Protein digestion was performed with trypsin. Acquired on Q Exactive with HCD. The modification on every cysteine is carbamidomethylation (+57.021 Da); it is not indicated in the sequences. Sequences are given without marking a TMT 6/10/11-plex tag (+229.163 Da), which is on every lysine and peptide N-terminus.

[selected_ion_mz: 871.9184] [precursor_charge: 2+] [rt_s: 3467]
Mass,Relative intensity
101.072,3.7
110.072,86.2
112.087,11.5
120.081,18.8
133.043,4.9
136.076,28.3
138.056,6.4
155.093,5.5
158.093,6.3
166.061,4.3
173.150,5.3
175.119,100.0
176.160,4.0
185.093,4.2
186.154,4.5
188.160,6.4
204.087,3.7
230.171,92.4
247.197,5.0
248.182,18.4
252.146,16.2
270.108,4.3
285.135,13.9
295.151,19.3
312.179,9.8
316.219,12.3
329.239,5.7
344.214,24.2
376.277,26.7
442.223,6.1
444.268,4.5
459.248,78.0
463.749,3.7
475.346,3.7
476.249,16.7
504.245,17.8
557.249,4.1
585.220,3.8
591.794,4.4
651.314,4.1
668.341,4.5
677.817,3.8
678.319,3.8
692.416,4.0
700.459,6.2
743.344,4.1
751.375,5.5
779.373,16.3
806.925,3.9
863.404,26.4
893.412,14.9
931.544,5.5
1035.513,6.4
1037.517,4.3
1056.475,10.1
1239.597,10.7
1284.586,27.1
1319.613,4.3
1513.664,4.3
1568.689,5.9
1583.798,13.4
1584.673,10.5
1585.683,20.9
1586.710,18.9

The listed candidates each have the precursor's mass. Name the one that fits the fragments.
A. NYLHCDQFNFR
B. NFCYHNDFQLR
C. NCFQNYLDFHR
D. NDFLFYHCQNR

C (NCFQNYLDFHR). Matched b and y ion counts: 3 for A, 4 for B, 11 for C and 5 for D.

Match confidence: very strong
Assigned peaks: y1 at 175.119, y2 at 312.179, y3 at 459.248, y9 at 1239.597, b1 at 344.214, b2 at 504.245, b3 at 651.314, b4 at 779.373, b5 at 893.412, b6 at 1056.475, b8 at 1284.586, y1-NH3 at 158.093, y2-NH3 at 295.151, y3-NH3 at 442.223, y4-NH3 at 557.249, a1 at 316.219, a2 at 476.249, a4 at 751.375, precursor-NH3 2+ at 863.404, internal FH at 285.135, imm Q at 101.072, imm H at 110.072, imm R-NH3 at 112.087, imm F at 120.081, imm C(cam) at 133.043, imm Y at 136.076, tag ion at 230.171